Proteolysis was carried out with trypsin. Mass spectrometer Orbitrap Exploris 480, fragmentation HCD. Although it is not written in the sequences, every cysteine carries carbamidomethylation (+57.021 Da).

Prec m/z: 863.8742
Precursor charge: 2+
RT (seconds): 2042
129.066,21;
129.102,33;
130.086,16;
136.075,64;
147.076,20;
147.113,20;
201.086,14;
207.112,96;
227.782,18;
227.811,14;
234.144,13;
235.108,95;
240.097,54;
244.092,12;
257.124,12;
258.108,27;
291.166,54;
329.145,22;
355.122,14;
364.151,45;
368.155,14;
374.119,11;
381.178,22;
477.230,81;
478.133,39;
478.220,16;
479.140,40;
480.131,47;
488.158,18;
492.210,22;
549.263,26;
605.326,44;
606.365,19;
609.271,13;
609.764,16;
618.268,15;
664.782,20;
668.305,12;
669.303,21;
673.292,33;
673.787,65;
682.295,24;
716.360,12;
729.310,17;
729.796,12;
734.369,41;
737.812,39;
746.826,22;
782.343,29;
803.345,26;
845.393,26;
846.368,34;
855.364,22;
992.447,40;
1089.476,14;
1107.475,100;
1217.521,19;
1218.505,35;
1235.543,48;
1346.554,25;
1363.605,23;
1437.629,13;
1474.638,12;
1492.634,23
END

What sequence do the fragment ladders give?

The 2+ precursor at m/z 863.8742 corresponds to a neutral mass of 1725.734 Da.

Starting from water plus a proton (19.018), the y series reads from the C-terminus:
y1 147.113: +128.095 = K
y2 234.144: +87.031 = S
y3 291.166: +57.022 = G
y? 477.230: +186.064 = a gap, perhaps W, or A + D, or E + G
y? 605.326: +128.096 = K
y? 734.369: +129.043 = E
y? 992.447: +258.078 = tentatively E + E
y? 1107.475: +115.028 = D
y? 1235.543: +128.068 = Q
y? 1363.605: +128.062 = Q
y? 1492.634: +129.029 = E
Beyond the last y ion, up to the whole peptide (MH+): 234.11 = a gap, perhaps A + Y, or F + S, or H + P

From the N-terminus, the b series, with one proton (1.007) as its origin:
b2 235.108: +234.101 = a gap, perhaps A + Y, or F + S, or H + P
b3 364.151: +129.043 = E
b4 492.210: +128.059 = Q

Putting the steps together: [gap 234.101]EQQD[gap 258.078]EK[gap 186.064]GSK. This is not a full sequence.

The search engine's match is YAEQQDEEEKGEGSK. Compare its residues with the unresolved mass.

234.101 Da is YA, whose residues add up to 234.100.
258.078 Da is EE, whose residues add up to 258.085.
186.064 Da is GE, whose residues add up to 186.064.
Total: 1725.733 Da calculated, 1725.734 Da from the precursor.

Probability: 0.99
Labelled peaks: 129.102 y1-H2O; 130.086 y1-NH3; 136.075 imm. Y; 147.113 y1; 201.086 int. AE; 207.112 a2; 234.144 y2; 235.108 b2; 240.097 int. EQ-H2O; 244.092 int. QD; 257.124 int. QQ; 258.108 int. EQ; 291.166 y3; 329.145 int. AEQ; 364.151 b3; 374.119 int. DEE; 477.230 y5; 492.210 b4; 605.326 y6; 609.271 y11-H2O^2; 609.764 y11-NH3^2; 618.268 y11^2; 673.292 y12-H2O^2; 673.787 y12-NH3^2; 682.295 y12^2; 716.360 y7-H2O; 734.369 y7; 737.812 y13-H2O^2; 746.826 y13^2; 782.343 y14^2; 845.393 y8-H2O; 855.364 precursor-NH3^2; 992.447 y9; 1089.476 y10-H2O; 1107.475 y10; 1217.521 y11-H2O; 1218.505 y11-NH3; 1235.543 y11; 1346.554 y12-NH3; 1363.605 y12; 1474.638 y13-H2O; 1492.634 y13